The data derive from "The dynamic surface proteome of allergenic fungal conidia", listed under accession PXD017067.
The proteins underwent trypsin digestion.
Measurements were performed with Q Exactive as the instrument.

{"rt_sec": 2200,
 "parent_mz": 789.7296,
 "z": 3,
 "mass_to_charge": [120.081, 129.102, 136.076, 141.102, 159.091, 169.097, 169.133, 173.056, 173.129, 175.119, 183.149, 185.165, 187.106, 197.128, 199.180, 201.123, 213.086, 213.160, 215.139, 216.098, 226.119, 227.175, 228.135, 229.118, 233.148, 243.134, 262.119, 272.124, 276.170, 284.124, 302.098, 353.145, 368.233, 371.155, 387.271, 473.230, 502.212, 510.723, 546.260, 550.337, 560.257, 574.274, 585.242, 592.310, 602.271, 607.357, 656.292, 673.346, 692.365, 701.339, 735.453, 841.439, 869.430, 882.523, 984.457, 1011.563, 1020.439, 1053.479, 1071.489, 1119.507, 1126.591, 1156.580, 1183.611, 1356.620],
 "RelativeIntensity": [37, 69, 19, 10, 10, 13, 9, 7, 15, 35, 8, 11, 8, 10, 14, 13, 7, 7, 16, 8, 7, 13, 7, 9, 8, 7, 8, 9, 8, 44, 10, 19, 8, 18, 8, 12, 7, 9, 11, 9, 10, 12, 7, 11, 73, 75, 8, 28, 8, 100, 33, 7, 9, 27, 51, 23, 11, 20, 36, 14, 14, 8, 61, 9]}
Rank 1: RMGQEVPADSIGDEFKGYIVR
Match confidence: high, 99%
Lower-ranked matches: -
Elemental formula: C103H163N29O33S
Calculated monoisotopic mass: 2366.1689 Da
Mass error: -0.8 ppm
Share of listed intensity explained: 76%
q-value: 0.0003
Measured neutral mass: 2366.167 Da
Ion assignments:
175.119,y1
387.271,y3
550.337,y4
607.357,y5
735.453,y6
368.233,y6²⁺
882.523,y7
1011.563,y8
1126.591,y9
1183.611,y10
592.310,y10²⁺
692.365,y12²⁺
473.230,b4
602.271,b5
701.339,b6
869.430,b8
984.457,b9
1071.489,b10
1356.620,b13
585.242,b5-NH3
1053.479,b10-H2O
574.274,a5
673.346,a6
841.439,a8
141.102,int. PA-CO
169.097,int. PA
169.133,int. VP-CO
173.056,int. GD
173.129,int. SI-CO
185.165,int. IV-CO
197.128,int. VP
201.123,int. SI
213.160,int. IV
229.118,int. EV
276.170,int. FK
284.124,int. PAD
302.098,int. GDE
371.155,int. PADS
120.081,imm(F)
136.076,imm(Y)